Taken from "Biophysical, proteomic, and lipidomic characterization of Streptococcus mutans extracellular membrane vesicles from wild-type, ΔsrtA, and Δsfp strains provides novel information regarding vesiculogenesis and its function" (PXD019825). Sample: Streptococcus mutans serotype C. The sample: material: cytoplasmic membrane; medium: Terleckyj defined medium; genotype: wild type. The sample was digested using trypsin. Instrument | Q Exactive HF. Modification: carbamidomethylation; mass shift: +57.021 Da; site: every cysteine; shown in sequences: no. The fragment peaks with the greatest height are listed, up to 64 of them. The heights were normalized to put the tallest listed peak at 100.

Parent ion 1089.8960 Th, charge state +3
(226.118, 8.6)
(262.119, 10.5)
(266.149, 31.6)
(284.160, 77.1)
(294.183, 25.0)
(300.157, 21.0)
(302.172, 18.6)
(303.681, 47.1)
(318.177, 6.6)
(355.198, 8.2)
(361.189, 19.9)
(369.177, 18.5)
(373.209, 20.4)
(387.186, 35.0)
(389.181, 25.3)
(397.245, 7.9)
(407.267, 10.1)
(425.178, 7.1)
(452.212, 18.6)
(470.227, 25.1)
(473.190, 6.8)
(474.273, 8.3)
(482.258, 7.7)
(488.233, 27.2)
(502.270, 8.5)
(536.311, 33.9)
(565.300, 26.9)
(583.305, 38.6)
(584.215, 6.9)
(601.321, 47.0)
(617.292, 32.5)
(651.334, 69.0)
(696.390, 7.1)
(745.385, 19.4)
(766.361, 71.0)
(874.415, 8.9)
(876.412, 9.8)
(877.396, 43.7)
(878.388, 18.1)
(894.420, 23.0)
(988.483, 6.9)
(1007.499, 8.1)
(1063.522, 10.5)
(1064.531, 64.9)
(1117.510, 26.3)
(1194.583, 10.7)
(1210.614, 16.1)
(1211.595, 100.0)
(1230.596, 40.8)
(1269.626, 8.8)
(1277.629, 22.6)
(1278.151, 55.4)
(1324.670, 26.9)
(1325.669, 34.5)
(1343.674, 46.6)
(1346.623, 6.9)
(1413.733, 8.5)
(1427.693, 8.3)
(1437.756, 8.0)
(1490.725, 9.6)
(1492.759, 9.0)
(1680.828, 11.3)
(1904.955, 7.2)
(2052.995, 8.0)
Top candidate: ITSIADIPAGYIDKENELIFGIQN[Deamidated]DELFK (secure)
Mods: deamidation on N24; Elemental formula: C149H231N33O49; Matched intensity: 61%; Backbone bonds with an ion: 16 of 28
Peak labels:
226.118  int(PAG)
284.160  b3-H2O
294.183  y2
300.157  int(IAD)
302.172  b3
373.209  int(TSIA)
387.186  int(SIAD)
389.181  int(PAGY)
397.245  b4-H2O
407.267  y3
473.190  int(N[Deamidated]DEL)
536.311  y4
583.305  b6-H2O
601.321  b6
617.292  int(PAGYID)
651.334  y5
696.390  b7-H2O
766.361  y6
876.412  y7-H2O
877.396  y7-NH3
894.420  y7
1007.499  y8
1064.531  y9
1194.583  y10-NH3
1211.595  y10
1277.629  y22²⁺
1324.670  y11
1325.669  y23-NH3²⁺
1437.756  y12
1680.828  y14
2052.995  y17